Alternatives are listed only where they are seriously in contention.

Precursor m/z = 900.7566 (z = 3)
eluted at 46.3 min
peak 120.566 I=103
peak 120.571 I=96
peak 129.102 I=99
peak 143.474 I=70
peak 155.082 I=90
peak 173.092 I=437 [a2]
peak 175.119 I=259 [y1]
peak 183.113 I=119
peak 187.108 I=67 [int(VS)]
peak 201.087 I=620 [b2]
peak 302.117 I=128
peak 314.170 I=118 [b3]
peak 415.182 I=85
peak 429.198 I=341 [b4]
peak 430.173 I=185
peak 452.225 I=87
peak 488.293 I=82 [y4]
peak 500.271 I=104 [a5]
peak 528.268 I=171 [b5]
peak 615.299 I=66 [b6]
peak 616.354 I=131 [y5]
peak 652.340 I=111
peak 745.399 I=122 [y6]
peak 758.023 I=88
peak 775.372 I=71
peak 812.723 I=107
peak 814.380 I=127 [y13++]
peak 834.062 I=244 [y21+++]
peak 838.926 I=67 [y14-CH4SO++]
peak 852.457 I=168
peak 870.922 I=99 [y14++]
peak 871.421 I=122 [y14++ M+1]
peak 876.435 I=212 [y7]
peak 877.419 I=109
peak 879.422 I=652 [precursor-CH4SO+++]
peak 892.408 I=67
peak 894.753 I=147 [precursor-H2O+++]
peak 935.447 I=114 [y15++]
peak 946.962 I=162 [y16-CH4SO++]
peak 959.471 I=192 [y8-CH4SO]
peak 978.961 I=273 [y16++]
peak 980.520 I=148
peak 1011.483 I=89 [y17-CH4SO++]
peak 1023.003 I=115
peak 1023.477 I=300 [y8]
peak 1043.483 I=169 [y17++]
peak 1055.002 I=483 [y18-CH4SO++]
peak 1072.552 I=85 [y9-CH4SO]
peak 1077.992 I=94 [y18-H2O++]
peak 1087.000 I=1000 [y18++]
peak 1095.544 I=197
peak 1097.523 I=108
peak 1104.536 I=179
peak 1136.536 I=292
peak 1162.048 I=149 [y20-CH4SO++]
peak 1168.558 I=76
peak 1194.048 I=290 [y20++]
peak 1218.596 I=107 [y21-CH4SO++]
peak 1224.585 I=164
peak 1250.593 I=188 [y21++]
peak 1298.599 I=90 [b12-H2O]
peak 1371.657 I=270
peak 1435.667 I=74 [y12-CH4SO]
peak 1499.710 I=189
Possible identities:
1) AELDVSESELKDM(+15.99)TIM(+15.99)MEQGQKR (probable)
Modifications: oxidation on M13 and oxidation on M16; Chemical formula: C109H186N30O43S3; Calculated mass: 2699.2452 Da; Bond coverage: 15 of 22; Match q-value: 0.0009; Taxon: Caenorhabditis elegans; Neutral mass: 2699.248 Da

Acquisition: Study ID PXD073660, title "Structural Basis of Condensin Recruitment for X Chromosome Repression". The analysed material came from Caenorhabditis elegans. The study asks how the C. elegans dosage compensation condensin IDC is recruited to the X chromosomes and identifies SDC-3 as an adaptor binding the DPY-27 elbow. Purified recombinant condensin IDC subcomplexes and SDC-3 fragments were cross-linked with BS3 and analysed by cross-linking mass spectrometry to support cryo-EM structural modelling. The sample: treatment: BS3 cross-linking; dose: 0.5 mM BS3; extract: in-gel trypsin digest of cross-linked bands. Protein cleavage by trypsin. The peptides were measured on Orbitrap Ascend.